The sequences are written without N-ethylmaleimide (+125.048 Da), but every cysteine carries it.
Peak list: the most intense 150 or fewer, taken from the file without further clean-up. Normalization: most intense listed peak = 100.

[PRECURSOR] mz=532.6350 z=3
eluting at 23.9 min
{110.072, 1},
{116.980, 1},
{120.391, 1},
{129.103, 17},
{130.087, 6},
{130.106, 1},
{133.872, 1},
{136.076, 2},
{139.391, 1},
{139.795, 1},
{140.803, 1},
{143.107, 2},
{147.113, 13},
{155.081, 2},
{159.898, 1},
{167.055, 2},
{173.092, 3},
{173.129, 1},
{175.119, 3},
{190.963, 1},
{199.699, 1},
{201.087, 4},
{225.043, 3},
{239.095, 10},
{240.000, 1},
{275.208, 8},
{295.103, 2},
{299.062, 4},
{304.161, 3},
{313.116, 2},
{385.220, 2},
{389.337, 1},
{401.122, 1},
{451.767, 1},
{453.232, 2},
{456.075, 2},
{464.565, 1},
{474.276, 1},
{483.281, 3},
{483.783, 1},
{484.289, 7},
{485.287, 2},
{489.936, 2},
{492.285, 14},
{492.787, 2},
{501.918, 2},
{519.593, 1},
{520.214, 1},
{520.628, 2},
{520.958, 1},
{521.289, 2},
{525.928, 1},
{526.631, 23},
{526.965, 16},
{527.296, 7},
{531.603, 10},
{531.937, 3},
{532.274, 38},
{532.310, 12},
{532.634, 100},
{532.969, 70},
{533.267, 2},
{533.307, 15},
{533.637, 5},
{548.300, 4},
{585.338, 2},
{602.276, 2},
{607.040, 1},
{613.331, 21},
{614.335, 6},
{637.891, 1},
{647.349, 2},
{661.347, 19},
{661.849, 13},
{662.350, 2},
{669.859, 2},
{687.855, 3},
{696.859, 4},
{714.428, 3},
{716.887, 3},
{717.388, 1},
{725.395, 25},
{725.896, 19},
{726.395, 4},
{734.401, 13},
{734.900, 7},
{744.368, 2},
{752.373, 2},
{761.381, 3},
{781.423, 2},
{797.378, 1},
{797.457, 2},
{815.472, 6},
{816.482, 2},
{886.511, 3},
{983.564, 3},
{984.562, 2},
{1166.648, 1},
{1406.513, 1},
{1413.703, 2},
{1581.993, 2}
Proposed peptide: RVEVEPATGRPEKK
Reliability: high, 99%
PTMs: none; Calculated mass: 1594.8791 Da; Error: +2.5 ppm; Cleavages seen: 9 of 13; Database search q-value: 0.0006; Protein match: Protein virilizer (vir, Q9W1R5); Residues: 1701-1714
Explained peaks: 129.10 is y1-H2O | 130.09 is y1-NH3 | 130.11 is y1-H2O isotope | 147.11 is y1 | 155.08 is internal AT-H2O | 173.09 is internal AT | 275.21 is y2 | 385.22 is b3 | 483.28 is y9-H2O++ | 483.78 is y9-H2O++ isotope | 484.29 is b4 | 492.29 is y9++ | 492.79 is y9++ isotope | 526.63 is prec-H2O+++ | 526.97 is prec-H2O+++ isotope | 527.30 is prec-H2O+++ 2nd isotope | 532.63 is prec+++ | 532.97 is prec+++ isotope | 533.31 is prec+++ 2nd isotope | 533.64 is prec+++ 3rd isotope | 548.30 is b10++ | 585.34 is a5 | 613.33 is b5 | 614.34 is b5 isotope | 661.35 is b12++ | 661.85 is b12++ isotope | 662.35 is b12++ 2nd isotope | 714.43 is y6 | 716.89 is b13-NH3++ | 717.39 is b13-NH3++ isotope | 725.40 is b13++ | 725.90 is b13++ isotope | 726.40 is b13++ 2nd isotope | 781.42 is b7 | 797.46 is y7-H2O | 815.47 is y7 | 816.48 is y7 isotope | 886.51 is y8 | 983.56 is y9 | 984.56 is y9 isotope

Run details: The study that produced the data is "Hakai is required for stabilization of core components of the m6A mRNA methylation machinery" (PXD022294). Origin (species): Drosophila melanogaster. Experimental condition: strain: S2R+; material: cells; genotype: control knockdown (lacZ dsRNA). Cleavage enzyme: trypsin. Setup: Q Exactive Plus, HCD.